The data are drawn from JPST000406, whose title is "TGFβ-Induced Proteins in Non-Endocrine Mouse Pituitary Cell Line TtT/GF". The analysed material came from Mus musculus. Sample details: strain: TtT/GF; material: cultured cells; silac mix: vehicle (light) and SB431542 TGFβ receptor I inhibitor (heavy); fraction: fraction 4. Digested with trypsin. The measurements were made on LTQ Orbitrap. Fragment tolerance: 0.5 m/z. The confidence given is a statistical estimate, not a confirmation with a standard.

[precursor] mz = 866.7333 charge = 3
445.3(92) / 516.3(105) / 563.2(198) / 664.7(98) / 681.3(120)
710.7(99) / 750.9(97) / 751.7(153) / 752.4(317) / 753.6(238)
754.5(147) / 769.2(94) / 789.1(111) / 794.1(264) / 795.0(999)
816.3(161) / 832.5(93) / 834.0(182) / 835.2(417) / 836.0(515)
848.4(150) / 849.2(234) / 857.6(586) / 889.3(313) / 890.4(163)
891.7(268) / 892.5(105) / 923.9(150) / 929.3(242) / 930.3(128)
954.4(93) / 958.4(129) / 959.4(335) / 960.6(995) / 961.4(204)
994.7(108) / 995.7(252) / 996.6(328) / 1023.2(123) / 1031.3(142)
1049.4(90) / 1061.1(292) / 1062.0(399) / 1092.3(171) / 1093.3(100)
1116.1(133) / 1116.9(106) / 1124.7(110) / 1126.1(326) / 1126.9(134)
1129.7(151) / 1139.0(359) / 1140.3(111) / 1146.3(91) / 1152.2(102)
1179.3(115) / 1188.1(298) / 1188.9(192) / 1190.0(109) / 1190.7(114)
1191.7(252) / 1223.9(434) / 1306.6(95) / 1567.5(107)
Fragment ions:
681.3  y6
752.4  y7
889.3  y8
445.3  y8^2
1031.3  y10
516.3  y10^2
1306.6  y12
835.2  y15^2
1126.1  y20^2
1191.7  y21^2
795.0  y21^3
816.3  b7
929.3  b8
1092.3  b9
1567.5  b13
923.9  b16^2
959.4  b17^2
1188.1  b21^2
1223.9  b22^2
960.6  y9 or y17^2
1179.3  b10 or b21-H2O^2
890.4  y8 isotope
930.3  b8 isotope
1093.3  b9 isotope
Rank 1: SEMEMAHLYSLC(cam)DAAHAQTEVAK(+6)
Confidence in the match: near certain, 99%
Other contenders: none close
Chemical formula: C102[13C]6H170N30O38S3; Monoisotopic mass: 2597.1656 Da; Intensity explained: 47%; Backbone bonds with an ion: 12 of 22; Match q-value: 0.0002; Measured neutral mass: 2597.178 Da; Order taken from the database: S1-E2, E4-H7, S10-L11, C12-D13, Q18-V21